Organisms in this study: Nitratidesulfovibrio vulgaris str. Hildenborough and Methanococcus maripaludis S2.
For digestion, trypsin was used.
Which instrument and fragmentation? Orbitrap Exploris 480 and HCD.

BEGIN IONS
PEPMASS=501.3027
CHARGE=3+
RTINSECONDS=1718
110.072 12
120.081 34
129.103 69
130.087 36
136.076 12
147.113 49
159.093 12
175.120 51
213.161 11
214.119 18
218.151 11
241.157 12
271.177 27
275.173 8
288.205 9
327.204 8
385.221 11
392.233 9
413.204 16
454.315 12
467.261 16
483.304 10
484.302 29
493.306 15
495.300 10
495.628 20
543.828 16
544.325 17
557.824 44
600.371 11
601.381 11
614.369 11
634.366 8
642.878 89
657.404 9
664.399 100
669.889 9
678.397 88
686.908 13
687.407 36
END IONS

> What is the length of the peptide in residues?
It has 13 residues.

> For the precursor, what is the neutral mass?
Subtract 1.00728 from the m/z and multiply the result by 3: 1500.886 Da.

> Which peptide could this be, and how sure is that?
#1 RLIAFLRDELGAK | 99%

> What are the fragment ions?
y12-H2O(2+) 664.399
b11(2+) 642.878
b12(2+) 678.397
y1-H2O 129.103
y1 147.113
b9(2+) 557.824
y1-NH3 130.087
immonium F 120.081
b8-H2O(2+) 484.302
precursor-NH3(3+) 495.628
b8(2+) 493.306
b4 454.315
b5 601.381
b10(2+) 614.369
int LRD 385.221
y2 218.151
precursor-H2O(3+) 495.300
b12-NH3(2+) 669.889
b11-NH3(2+) 634.366
y3 275.173

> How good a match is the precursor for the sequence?
Theoretical m/z 501.2998; mass error +5.7 ppm.